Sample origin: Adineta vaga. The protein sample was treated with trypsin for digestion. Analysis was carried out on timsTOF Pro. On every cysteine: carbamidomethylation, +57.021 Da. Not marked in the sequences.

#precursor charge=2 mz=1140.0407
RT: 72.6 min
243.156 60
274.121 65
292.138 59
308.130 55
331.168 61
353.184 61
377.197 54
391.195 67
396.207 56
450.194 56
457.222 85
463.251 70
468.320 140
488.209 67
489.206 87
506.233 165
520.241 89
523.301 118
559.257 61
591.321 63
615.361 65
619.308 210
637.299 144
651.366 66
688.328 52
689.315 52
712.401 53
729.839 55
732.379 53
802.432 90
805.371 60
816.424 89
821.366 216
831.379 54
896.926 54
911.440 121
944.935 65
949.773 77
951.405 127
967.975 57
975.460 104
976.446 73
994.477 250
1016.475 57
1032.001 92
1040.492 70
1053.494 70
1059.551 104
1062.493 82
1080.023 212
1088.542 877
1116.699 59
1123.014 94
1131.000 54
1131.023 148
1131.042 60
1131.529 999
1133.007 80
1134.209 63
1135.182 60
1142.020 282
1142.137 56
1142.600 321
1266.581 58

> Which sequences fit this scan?
QYVDLSDFGITEEMQKPAAH
Probability correct: 99%

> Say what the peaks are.
- precursor-17(2+), 1131.529
- y18(2+), 994.477
- b7, 821.366
- b5, 619.308
- b4, 506.233
- precursor-18(2+), 1131.023
- b8-17, 951.405
- y8, 911.440
- y5, 523.301
- b4-17, 489.206
- b19(2+), 1062.493
- b19-18(2+), 1053.494
- y9, 1040.492
- b3, 391.195
- b4-18, 488.209
- y6, 651.366
- b2-18, 274.121
- y17(2+), 944.935
- b6-18, 688.328
- b6-17, 689.315

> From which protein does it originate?
Uncharacterized protein (EDS130_LOCUS7213, A0A813VVR3, Adineta ricciae), residues 157 to 176 (other genes whose proteins hold it: 4).